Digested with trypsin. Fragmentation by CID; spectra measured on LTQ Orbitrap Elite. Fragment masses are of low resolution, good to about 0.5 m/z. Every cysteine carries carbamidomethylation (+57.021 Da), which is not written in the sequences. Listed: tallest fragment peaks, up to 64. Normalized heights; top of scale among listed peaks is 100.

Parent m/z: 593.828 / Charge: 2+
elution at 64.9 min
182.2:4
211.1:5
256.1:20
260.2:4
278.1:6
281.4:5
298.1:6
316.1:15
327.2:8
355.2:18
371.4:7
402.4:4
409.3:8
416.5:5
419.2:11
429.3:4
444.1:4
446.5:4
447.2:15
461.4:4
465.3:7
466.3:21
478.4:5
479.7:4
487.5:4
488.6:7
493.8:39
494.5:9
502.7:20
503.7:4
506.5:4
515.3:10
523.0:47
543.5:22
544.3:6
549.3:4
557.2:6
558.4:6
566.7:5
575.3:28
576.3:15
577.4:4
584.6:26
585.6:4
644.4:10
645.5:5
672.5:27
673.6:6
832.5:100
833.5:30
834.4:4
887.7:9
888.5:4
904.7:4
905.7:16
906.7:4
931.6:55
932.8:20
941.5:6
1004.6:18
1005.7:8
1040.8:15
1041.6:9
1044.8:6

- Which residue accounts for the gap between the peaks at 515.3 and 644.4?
  The residue mass of glutamate (E) is 129.0, which matches the gap of 129.1.

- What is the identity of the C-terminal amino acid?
  It is lysine (K).

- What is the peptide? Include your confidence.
  AAIVCEPSLVK, 99%

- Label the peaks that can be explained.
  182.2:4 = unassigned
211.1:5 = unassigned
256.1:20 = b3
260.2:4 = unassigned
278.1:6 = unassigned
281.4:5 = unassigned
298.1:6 = unassigned
316.1:15 = unassigned
327.2:8 = a4
355.2:18 = b4
371.4:7 = unassigned
402.4:4 = unassigned
409.3:8 = unassigned
416.5:5 = unassigned
419.2:11 = unassigned
429.3:4 = y4-NH3
444.1:4 = unassigned
446.5:4 = unassigned
447.2:15 = unassigned
461.4:4 = unassigned
465.3:7 = unassigned
466.3:21 = y8++
478.4:5 = unassigned
479.7:4 = unassigned
487.5:4 = unassigned
488.6:7 = unassigned
493.8:39 = unassigned
494.5:9 = unassigned
502.7:20 = unassigned
503.7:4 = unassigned
506.5:4 = unassigned
515.3:10 = b5
523.0:47 = y9++
543.5:22 = y5
544.3:6 = y5 iso1
549.3:4 = unassigned
557.2:6 = unassigned
558.4:6 = unassigned
566.7:5 = unassigned
575.3:28 = unassigned
576.3:15 = unassigned
577.4:4 = unassigned
584.6:26 = unassigned
585.6:4 = unassigned
644.4:10 = b6
645.5:5 = b6 iso1
672.5:27 = y6
673.6:6 = y6 iso1
832.5:100 = y7
833.5:30 = y7 iso1
834.4:4 = unassigned
887.7:9 = unassigned
888.5:4 = unassigned
904.7:4 = unassigned
905.7:16 = unassigned
906.7:4 = unassigned
931.6:55 = y8
932.8:20 = y8 iso1
941.5:6 = b9
1004.6:18 = unassigned
1005.7:8 = unassigned
1040.8:15 = unassigned
1041.6:9 = unassigned
1044.8:6 = unassigned

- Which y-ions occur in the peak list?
  y5, y6, y7, y8 and y9.

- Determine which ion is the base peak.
  The annotation at m/z 832.5 is y7, which stands for the last 7 residues (CEPSLVK), charge 1+.

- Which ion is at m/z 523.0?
  m/z 523.0 is assigned as y9++, that is, the last 9 residues (IVCEPSLVK), charge 2+.